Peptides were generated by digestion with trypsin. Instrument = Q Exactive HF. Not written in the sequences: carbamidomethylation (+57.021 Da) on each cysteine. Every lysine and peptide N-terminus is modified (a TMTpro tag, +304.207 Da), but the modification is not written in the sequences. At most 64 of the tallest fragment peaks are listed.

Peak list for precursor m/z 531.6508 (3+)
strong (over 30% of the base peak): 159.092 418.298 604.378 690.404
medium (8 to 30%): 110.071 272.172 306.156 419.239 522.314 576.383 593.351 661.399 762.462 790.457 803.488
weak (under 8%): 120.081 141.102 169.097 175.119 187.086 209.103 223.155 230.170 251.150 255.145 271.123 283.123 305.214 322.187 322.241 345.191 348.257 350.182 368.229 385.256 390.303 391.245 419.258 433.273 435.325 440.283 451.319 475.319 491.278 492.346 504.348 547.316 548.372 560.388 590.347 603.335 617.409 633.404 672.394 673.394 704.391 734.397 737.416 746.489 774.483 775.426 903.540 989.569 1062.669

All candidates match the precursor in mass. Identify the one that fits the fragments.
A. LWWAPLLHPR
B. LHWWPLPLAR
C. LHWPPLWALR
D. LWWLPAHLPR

D.

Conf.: 99%
Fragment ions: 110.071 is imm(H), 141.102 is internal PA-CO, 159.092 is imm(W), 169.097 is internal PA, 175.119 is y1, 209.103 is internal AH, 223.155 is internal HL-CO, 251.150 is internal HL, 255.145 is y2-NH3, 272.172 is y2, 305.214 is intact tag, 306.156 is internal PAH, 322.187 is internal AHL, 368.229 is y3-NH3, 385.256 is y3, 390.303 is a1, 418.298 is b1, 419.239 is internal LPAH, 522.314 is y4, 576.383 is a2, 593.351 is y5, 604.378 is b2, 690.404 is y6, 762.462 is a3, 790.457 is b3, 803.488 is y7, 903.540 is b4, 989.569 is y8